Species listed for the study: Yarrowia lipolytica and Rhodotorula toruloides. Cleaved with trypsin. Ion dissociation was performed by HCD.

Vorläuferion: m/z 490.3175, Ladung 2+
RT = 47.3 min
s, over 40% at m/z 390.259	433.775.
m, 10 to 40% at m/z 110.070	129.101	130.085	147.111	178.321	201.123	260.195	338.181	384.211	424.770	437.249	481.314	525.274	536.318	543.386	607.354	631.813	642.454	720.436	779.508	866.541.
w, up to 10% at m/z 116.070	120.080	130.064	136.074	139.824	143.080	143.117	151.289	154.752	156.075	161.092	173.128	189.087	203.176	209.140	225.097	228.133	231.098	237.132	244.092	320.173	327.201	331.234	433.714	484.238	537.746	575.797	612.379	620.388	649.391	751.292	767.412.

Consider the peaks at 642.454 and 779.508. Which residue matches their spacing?
The gap comes to 137.054. The residue that fits is histidine (H), residue mass 137.059.

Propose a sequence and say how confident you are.
#1 ISHVVIALK, confident, 99%

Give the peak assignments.
147.111 y1, 260.195 y2, 331.234 y3, 543.386 y5, 642.454 y6, 779.508 y7, 390.259 y7^2, 866.541 y8, 433.775 y8^2, 201.123 b2, 338.181 b3, 437.249 b4, 536.318 b5, 720.436 b7, 129.101 y1-H2O, 130.085 y1-NH3, 424.770 y8-H2O^2, 320.173 b3-H2O, 173.128 a2, 481.314 parent-H2O^2, 209.140 int(HV-CO), 225.097 int(SH), 237.132 int(HV), 110.070 Imm-H